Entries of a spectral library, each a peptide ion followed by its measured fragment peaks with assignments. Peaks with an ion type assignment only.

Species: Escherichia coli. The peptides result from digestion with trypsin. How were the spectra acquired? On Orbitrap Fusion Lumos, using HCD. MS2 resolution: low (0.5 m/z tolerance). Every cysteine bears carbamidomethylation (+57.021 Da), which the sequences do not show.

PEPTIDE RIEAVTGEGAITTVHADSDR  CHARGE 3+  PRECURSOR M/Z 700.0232
    129.2/82 = a1
    157.2/9 = y1-H2O
    175.2/56 = y1
    200.2/58 = b3(2+)
    350.8/76 = y6(2+)
    377.2/43 = y3
    378.2/9 = y3 isotope
    399.2/12 = b3
    400.4/19 = y7(2+)
    457.5/37 = b9(2+)
    470.3/19 = b4
    501.4/25 = y9(2+)
    558.0/12 = y10(2+)
    563.3/56 = y5
    564.2/21 = y5 isotope
    569.5/44 = b5
    570.4/16 = b5 isotope
    600.3/10 = b12(2+)
    670.4/23 = b6
    671.4/12 = b6 isotope
    682.3/11 = y6-H2O
    683.3/18 = y6-NH3
    694.3/14 = parent-H2O(3+)
    727.4/31 = b7
    728.4/16 = b7 isotope
    799.4/32 = y7
    800.4/19 = y7 isotope
    856.5/17 = b8
    857.4/11 = b8 isotope
    900.4/43 = y8
    901.4/23 = y8 isotope
    913.5/54 = b9
    914.4/29 = b9 isotope
    984.5/100 = b10
    985.5/56 = b10 isotope
    1001.4/66 = y9
    1002.5/37 = y9 isotope
    1097.6/18 = b11
    1098.6/11 = b11 isotope
    1114.5/13 = y10
    1115.5/11 = y10 isotope
    1371.7/9 = y13
Certainty: firm, 99%